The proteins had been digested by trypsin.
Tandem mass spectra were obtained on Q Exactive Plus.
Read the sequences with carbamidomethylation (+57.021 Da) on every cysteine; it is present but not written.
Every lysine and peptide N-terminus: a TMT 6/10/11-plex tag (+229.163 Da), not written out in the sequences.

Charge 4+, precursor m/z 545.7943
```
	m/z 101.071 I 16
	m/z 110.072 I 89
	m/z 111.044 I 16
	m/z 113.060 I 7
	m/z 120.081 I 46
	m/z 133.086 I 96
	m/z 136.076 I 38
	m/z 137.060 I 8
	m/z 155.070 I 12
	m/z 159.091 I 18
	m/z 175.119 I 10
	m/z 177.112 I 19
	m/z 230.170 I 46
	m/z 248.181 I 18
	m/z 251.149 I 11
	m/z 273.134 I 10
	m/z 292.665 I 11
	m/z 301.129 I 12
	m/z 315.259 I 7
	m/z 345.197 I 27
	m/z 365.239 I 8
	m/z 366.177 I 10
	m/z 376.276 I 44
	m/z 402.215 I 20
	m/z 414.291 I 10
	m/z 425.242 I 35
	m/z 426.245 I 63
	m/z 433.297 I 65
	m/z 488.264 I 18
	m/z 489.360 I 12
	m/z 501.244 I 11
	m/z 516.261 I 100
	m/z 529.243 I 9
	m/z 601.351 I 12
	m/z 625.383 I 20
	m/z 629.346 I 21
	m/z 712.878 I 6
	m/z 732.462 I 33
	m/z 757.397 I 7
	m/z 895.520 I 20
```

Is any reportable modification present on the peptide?
Yes, the peptide has deamidation on N1.

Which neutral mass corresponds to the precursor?
Take the m/z, subtract 1.00728, multiply what remains by 4, and you get 2179.148 Da.

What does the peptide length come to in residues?
A total of 14 residues.

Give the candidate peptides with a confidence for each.
N[Deamidated]GNLQYDLHYWLGK
Match confidence: high

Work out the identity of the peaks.
b3 = 516.26 | H immonium = 110.07 | y2 = 433.30 | whole tag = 230.17 | y1 = 376.28 | Y immonium = 136.08 | y4 = 732.46 | b1 = 345.20 | b4 = 629.35 | y5 = 895.52 | b2 = 402.22 | W immonium = 159.09 | a3 = 488.26 | Q immonium = 101.07 | internal HY = 301.13 | a4 = 601.35 | internal LH = 251.15 | internal DLH = 366.18 | internal HY-CO = 273.13 | internal YDLH = 529.24 | b5 = 757.40

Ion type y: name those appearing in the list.
y1, y2, y4 and y5.

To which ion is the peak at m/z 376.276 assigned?
m/z 376.276 represents y1, namely the last residue (K), charge 1+.

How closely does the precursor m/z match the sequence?
Calc. m/z 545.7940, error +0.6 ppm.